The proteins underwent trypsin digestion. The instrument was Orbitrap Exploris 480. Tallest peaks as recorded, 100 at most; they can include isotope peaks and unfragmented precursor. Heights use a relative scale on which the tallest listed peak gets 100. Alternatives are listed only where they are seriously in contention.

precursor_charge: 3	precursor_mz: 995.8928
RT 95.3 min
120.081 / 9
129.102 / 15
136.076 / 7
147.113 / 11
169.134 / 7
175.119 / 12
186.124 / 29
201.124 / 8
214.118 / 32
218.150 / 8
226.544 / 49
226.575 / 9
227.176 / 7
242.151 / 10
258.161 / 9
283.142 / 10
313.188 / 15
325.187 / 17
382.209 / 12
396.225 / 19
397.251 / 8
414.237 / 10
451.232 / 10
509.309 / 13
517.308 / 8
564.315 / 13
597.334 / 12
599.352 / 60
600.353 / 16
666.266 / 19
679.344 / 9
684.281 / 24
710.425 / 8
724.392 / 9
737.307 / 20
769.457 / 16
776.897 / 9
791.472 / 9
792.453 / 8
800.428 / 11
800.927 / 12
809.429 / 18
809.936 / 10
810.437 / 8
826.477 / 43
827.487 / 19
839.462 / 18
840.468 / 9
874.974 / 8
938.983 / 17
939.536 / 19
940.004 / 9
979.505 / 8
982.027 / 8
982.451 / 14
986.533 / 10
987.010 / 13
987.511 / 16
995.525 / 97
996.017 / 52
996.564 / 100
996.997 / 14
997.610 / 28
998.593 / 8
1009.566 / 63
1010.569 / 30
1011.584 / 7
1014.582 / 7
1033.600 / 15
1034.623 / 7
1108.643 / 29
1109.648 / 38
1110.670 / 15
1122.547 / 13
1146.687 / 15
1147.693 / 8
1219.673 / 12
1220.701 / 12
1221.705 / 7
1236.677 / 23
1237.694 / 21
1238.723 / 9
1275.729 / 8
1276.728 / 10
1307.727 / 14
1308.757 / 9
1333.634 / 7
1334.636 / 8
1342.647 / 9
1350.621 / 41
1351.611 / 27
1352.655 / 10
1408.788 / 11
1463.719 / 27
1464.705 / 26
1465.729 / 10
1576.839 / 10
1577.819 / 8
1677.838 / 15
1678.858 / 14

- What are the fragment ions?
  147.113 (y1) | 218.150 (y2) | 599.352 (y6) | 769.457 (y8) | 826.477 (y9) | 791.472 (b7) | 1033.600 (b9) | 517.308 (b9++) | 1146.687 (b10) | 1275.729 (b11) | 724.392 (b13++) | 874.974 (b16++) | 129.102 (y1-H2O) | 201.124 (y2-NH3) | 1220.701 (y13-NH3) | 809.429 (b15-H2O++) | 986.533 (b18-H2O++) | 242.151 (internal-AVA) | 283.142 (internal-PNA) | 325.187 (internal-IPN) | 382.209 (internal-GIPN) | 396.225 (internal-IPNA) | 600.353 (y6 isotope) | 809.936 (b15-H2O++ isotope) | 810.437 (b15-H2O++ 2nd isotope) | 827.487 (y9 isotope) | 1147.693 (b10 isotope) | 1221.705 (y13-NH3 isotope) | 1276.728 (b11 isotope)

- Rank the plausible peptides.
  KIAEHIVELIEDGSTIQLGIGGIPNAVAK, very high, 99%
Probably mixed in: NVVTLLNNSENLDLFER, charge 2, m/z 995.51; its peaks: 175.119 (y1) | 214.118 (b2) | 313.188 (b3) | 414.237 (b4) | 451.232 (y3) | 564.315 (y4) | 679.344 (y5) | 1122.547 (y9) | 1350.621 (y11) | 1463.719 (y12) | 1677.838 (y14)